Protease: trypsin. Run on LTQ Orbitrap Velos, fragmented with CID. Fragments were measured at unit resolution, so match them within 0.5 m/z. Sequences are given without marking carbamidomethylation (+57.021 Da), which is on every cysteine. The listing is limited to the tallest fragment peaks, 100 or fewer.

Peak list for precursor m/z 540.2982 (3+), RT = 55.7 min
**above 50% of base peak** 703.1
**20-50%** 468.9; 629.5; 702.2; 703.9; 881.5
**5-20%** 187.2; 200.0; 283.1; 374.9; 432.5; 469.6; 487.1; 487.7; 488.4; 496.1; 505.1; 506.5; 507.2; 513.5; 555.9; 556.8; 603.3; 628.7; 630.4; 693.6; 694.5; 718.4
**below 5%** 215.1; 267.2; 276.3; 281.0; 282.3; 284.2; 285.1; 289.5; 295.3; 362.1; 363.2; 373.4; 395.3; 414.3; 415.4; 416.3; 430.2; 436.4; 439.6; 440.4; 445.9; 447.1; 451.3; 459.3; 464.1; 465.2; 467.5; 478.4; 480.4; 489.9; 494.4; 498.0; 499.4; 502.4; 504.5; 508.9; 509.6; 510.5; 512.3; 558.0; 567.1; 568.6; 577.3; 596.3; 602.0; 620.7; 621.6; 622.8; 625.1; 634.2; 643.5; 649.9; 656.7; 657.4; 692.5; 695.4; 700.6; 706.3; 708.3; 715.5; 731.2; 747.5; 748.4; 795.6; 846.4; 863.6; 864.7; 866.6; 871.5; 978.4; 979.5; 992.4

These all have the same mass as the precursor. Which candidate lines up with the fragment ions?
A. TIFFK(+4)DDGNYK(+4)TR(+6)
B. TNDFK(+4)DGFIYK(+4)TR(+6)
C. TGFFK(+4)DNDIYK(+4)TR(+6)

A, TIFFK(+4)DDGNYK(+4)TR(+6).

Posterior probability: 99%
Interpreted peaks: a2 = 187.2 | b2 = 215.1 | y2 = 282.3 | y6^2+ = 374.9 | y3 = 414.3 | y11^3+ = 468.9 | y9^2+ = 555.9 | y4 = 577.3 | y10^2+ = 629.5 | y11^2+ = 703.1 | y6 = 748.4 | y7 = 863.6 | y7 M+1 = 864.7 | b7 = 871.5 | y8 = 978.4 | y8 M+1 = 979.5